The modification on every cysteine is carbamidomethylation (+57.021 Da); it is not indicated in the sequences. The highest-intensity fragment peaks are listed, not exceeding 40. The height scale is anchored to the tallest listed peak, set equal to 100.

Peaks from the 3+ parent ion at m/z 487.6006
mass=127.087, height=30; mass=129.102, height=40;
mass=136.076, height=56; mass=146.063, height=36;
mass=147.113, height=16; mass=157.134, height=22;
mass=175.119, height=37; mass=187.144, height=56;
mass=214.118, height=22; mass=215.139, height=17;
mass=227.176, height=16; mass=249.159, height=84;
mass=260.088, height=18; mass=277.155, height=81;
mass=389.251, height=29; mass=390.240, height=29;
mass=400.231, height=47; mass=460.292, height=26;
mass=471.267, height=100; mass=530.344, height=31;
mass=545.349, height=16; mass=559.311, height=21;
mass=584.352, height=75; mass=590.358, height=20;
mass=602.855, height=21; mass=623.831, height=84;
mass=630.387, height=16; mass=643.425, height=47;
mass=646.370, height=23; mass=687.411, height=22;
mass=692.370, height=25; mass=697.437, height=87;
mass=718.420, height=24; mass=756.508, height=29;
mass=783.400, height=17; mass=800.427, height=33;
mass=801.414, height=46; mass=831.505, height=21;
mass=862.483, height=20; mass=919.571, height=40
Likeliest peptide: TIESLMDRGAIVR (90%)
Chemical formula: C61H109N19O20S
Monoisotopic mass: 1459.7817 Da
Precursor mass error: -1.2 ppm
Explained intensity: 15%
Cleavages seen: 3 of 12
Residues the ladder does not order: T1-I2, S4-V12
Peak assignments: 175.119 y1, 187.144 a2, 215.139 b2, 559.311 y10^2+, 623.831 y11^2+

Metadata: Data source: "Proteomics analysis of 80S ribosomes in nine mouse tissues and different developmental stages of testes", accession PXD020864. Source species: Mus musculus. Recorded for this sample: material: kidney; time: adult; extract: 80S ribosome (monosome) proteins. Enzyme: trypsin. The measurements used Orbitrap Fusion Lumos as the mass spectrometer and HCD for fragmentation.